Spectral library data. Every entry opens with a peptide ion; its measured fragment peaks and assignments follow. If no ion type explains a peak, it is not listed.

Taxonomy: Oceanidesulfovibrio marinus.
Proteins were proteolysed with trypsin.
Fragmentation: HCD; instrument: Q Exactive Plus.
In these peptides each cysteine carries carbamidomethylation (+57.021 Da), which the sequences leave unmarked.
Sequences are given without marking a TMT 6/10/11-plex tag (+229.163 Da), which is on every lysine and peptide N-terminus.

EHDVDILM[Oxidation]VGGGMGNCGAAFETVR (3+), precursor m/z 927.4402
(133.0428, 25)[imm(C(cam))] (175.1187, 188)[y_1] (219.1159, 79)[int. M[Oxidation]V-28] (230.1700, 55)[intact tag] (247.1107, 57)[int. M[Oxidation]V]
(261.1262, 84)[int. LM[Oxidation]] (274.1867, 66)[y_2] (303.1113, 30)[int. MGN] (304.1315, 33)[int. M[Oxidation]VG] (306.1522, 32)[b_3^2+]
(355.6861, 44)[b_4^2+] (359.2118, 35)[b_1] (375.2344, 182)[y_3] (413.1999, 999)[b_5^2+] (469.7420, 821)[b_6^2+]
(496.2698, 41)[b_2] (504.2767, 153)[y_4] (517.2787, 37)[b_7-18^2+] (526.2841, 531)[b_7^2+] (590.7960, 52)[b_8-18^2+]
(599.8018, 781)[b_8^2+] (611.2975, 131)[b_3] (649.3361, 71)[b_9^2+] (651.3448, 176)[y_5] (677.8445, 61)[b_10^2+]
(706.3574, 48)[b_11^2+] (710.3664, 83)[b_4] (722.3820, 207)[y_6] (734.8676, 109)[b_12^2+] (793.4188, 66)[y_7]
(825.3929, 420)[b_5] (850.4407, 249)[y_8] (910.4835, 50)[a_6] (938.4773, 297)[b_6] (1010.4715, 152)[y_9]
(1051.5613, 242)[b_7] (1124.5131, 83)[y_10] (1134.5986, 50)[b_8-64] (1181.5355, 317)[y_11] (1198.5974, 97)[b_8]
(1297.6653, 51)[b_9] (1312.5776, 58)[y_12] (1369.5969, 58)[y_13] (1426.6169, 112)[y_14] (1466.6174, 30)[y_15-17]
(1483.6403, 262)[y_15] (1582.7094, 78)[y_16]
Confidence: 99%

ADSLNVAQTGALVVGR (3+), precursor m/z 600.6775
(101.0714, 75)[imm(Q)] (175.1189, 182)[y_1] (230.1700, 691)[intact tag] (232.1402, 102)[y_2] (331.2084, 126)[y_3]
(430.2757, 141)[y_4] (503.2660, 255)[b_3] (543.3619, 142)[y_5] (614.3979, 84)[y_6] (616.3508, 249)[b_4]
(671.4187, 391)[y_7] (702.3976, 72)[a_5] (730.3929, 999)[b_5] (772.4665, 374)[y_8] (801.4687, 64)[a_6]
(829.4616, 221)[b_6] (882.5139, 75)[y_9-18] (883.5009, 68)[y_9-17] (900.5211, 354)[y_9] (971.5612, 111)[y_10]
Confidence: 99%

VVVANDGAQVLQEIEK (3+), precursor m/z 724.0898
(101.0714, 335)[imm(Q)] (102.0553, 100)[imm(E)] (230.1700, 569)[intact tag] (329.2380, 229)[b_1] (371.1924, 159)[int. LQE]
(376.2751, 960)[y_1] (428.3067, 202)[b_2] (429.2498, 138)[y_5-18^2+] (505.3175, 999)[y_2] (527.3748, 475)[b_3]
(598.4118, 298)[b_4] (618.4017, 631)[y_3] (712.4551, 149)[b_5] (747.4445, 485)[y_4] (858.4817, 182)[y_5-17]
(875.5031, 356)[y_5] (884.5057, 237)[b_7] (955.5403, 356)[b_8] (988.5867, 308)[y_6] (1083.5989, 312)[b_9]
(1182.6654, 130)[b_10]
Confidence: 99%